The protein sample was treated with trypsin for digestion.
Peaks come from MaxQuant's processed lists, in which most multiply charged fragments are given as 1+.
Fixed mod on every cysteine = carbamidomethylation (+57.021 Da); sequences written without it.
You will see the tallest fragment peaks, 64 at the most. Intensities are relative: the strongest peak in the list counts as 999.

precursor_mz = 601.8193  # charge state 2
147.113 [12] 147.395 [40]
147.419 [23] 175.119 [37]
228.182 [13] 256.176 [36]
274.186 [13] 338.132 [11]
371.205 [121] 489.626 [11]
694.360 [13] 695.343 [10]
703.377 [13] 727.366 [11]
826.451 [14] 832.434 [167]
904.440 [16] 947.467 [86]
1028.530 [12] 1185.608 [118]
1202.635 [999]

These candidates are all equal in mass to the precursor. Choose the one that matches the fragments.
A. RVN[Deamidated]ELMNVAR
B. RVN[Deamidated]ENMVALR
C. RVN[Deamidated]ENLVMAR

C
Matching b and y ions: 6 for A, 6 for B and 8 for C.

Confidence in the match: 0.99
Identified fragments: precursor = 1202.635; y7 = 832.434; b3 = 371.205; y8 = 947.467; y1 = 175.119; b2 = 256.176; b7 = 826.451; a2 = 228.182; b9 = 1028.530; b6 = 727.366